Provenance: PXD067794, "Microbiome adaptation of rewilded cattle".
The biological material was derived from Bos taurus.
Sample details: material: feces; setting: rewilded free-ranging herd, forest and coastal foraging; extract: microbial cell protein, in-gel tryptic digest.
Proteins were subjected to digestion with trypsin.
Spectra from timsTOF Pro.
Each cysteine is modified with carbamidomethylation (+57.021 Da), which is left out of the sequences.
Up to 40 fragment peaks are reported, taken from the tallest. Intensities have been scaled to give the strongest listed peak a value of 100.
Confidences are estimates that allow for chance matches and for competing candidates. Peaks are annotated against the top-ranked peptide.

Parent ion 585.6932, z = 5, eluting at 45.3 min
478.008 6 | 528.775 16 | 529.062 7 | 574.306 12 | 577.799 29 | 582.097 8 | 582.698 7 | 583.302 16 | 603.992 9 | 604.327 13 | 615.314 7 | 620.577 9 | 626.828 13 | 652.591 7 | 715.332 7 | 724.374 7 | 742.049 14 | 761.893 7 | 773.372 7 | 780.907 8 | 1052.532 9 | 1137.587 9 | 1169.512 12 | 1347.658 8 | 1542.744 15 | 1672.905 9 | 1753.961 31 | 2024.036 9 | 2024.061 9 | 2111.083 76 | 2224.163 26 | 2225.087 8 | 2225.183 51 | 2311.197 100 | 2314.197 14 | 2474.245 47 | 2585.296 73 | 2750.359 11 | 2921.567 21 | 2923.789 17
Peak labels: 1052.53 -> y11, 583.30 -> y12^2, 626.83 -> y13^2, 1672.91 -> y17, 603.99 -> y18^3, 2024.06 -> y20, 2111.08 -> y21, 2224.16 -> y22, 742.05 -> y22^3, 2311.20 -> y23, 2474.25 -> y24, 2750.36 -> b27, 574.31 -> y12-H2O^2, 2585.30 -> y25-H2O, 582.10 -> precursor-H2O^5, 604.33 -> y18^3 M+1, 2225.18 -> y22 M+1
Possible peptides: {"SSFEYSLSDVHIIGHSLGAHAAGEAGRR": "high"}
Formula: C126H194N40O41; Share of listed intensity explained: 65%; Backbone bonds with an ion: 11 of 27; Neutral mass: 2923.430 Da; Stretches of unproven order: S1-E4, D9-V10, I12-H15, G18-R27